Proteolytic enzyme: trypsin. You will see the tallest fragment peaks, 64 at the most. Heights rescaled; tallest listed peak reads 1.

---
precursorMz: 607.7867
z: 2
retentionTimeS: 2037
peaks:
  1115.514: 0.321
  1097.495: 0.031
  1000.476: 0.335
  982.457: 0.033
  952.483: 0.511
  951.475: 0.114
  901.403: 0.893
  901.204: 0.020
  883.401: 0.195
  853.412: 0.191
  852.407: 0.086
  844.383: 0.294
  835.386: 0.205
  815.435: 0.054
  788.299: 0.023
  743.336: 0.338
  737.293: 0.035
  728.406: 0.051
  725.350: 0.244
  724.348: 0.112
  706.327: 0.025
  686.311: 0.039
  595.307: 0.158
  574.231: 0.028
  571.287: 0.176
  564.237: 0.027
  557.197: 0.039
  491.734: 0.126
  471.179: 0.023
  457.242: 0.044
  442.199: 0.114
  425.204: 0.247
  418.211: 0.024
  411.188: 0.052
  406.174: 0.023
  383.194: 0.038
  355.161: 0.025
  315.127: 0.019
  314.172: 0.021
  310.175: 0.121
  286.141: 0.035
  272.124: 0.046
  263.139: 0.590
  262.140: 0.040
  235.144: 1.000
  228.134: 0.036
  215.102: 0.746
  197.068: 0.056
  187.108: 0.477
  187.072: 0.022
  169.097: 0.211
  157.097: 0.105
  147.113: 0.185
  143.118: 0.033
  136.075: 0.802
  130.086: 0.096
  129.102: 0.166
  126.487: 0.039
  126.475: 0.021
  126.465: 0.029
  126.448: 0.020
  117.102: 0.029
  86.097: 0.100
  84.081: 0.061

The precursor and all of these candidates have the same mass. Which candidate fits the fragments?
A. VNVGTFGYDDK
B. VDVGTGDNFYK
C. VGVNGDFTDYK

Candidate B, VDVGTGDNFYK. Tally of matched b and y ions: 3 for A, 12 for B and 5 for C.

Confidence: firm
Interpreted peaks: Imm-K-NH3 = 84.081 | y1-H2O = 129.102 | y1-NH3 = 130.086 | Imm-Y = 136.075 | y1 = 147.113 | VG internal = 157.097 | a2 = 187.108 | b2 = 215.102 | DVG internal = 272.124 | y2 = 310.175 | b3 = 314.172 | y8-H2O++ = 442.199 | y3 = 457.242 | y9-H2O++ = 491.734 | y4 = 571.287 | y5 = 686.311 | y6 = 743.336 | y7 = 844.383 | y8-H2O = 883.401 | y8 = 901.403 | y9-H2O = 982.457 | y9 = 1000.476 | y10-H2O = 1097.495 | y10 = 1115.514